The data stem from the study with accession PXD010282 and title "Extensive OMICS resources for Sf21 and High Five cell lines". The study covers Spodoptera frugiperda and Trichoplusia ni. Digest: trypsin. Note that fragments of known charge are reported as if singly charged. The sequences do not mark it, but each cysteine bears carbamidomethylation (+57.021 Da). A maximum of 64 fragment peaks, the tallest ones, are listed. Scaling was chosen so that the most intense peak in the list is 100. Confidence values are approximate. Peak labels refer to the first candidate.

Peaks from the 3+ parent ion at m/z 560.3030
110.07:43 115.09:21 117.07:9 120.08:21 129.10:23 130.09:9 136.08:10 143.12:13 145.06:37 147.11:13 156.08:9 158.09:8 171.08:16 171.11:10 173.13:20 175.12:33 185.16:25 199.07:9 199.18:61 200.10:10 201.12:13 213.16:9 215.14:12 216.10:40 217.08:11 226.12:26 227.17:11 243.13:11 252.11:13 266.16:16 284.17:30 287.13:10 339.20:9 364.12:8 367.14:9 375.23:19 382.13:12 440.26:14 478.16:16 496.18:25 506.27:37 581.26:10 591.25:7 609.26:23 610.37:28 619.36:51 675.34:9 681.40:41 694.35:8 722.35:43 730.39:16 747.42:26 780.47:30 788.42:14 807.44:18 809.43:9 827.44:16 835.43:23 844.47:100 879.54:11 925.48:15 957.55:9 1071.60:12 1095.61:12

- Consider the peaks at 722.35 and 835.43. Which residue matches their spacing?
  Gap: 113.08 | Match: leucine or isoleucine (L/I) | Residue mass: 113.08

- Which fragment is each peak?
  y1 +R = 175.12, y3 +SL = 375.23, y4 +M = 506.27, y5 +L = 619.36, y6 +Q = 747.42, y7 +P = 844.47, y8 +I = 957.55, y9 +N = 1071.60, b2 +LI = 227.17, b6 = 722.35, b7 +I = 835.43, y1-17 = 158.09, y6-17 = 730.39, y7-17 = 827.44, a2 = 199.18, a6 = 694.35, a7 = 807.44, int. IPQ = 339.20, int. EDH-18 = 364.12, int. DHN = 367.14, int. EDH = 382.13, int. EDHN = 496.18, imm(H) = 110.07

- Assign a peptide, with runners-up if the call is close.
  #1 LIEDHNIPQLMSLR (prob. 99%)

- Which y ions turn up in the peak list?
  y1, y3, y4, y5, y6, y7, y8 and y9.

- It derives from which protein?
  SOSS complex subunit A homolog (LOC118274269, A0A9R0DC80, Spodoptera frugiperda), residues 187 to 200; the same sequence is also encoded elsewhere (other genes: 2).